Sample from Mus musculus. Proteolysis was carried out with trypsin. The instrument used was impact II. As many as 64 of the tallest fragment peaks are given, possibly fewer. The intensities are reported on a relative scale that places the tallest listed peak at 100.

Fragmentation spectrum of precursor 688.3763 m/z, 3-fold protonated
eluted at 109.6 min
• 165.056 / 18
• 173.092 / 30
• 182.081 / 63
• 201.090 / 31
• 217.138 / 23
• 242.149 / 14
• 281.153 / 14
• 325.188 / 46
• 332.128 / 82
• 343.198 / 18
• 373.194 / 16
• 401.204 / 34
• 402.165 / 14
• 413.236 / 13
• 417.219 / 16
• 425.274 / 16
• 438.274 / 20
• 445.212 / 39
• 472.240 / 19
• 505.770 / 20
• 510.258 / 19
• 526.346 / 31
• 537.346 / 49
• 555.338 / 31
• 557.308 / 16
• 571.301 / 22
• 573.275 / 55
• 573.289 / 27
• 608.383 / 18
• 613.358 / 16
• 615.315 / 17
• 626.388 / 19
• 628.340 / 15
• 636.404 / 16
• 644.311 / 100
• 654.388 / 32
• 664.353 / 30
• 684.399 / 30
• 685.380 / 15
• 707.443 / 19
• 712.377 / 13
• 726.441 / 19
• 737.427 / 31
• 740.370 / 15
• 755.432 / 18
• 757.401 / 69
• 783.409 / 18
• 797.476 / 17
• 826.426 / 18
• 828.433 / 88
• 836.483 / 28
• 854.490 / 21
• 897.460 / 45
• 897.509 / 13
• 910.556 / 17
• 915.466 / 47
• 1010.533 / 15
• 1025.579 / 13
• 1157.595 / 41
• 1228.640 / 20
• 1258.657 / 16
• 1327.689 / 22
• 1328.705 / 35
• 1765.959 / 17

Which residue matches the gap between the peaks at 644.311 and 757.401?
The match is leucine or isoleucine (L/I): gap 113.090, residue mass 113.084.

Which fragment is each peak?
182.081  y1 +Y
281.153  y2 +V
510.258  y4 +QT
201.090  b2 +AE
332.128  b3 +M
445.212  b4 +L
573.275  b5 +Q
644.311  b6 +A
757.401  b7 +L
828.433  b8 +A
915.466  b9 +S
1157.595  b11 +LE
1228.640  b12 +A
1327.689  b13 +V
740.370  b7-NH3
897.460  b9-H2O
1010.533  b10-H2O
1765.959  b17-NH3
173.092  a2
417.219  a4
242.149  internal LQ
325.188  internal LQT-H2O
343.198  internal LQT
373.194  internal MLQ
401.204  internal ASLE

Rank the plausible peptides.
AEMLQALASLEAVLLQTVY (very strong)

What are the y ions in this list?
y1, y2 and y4.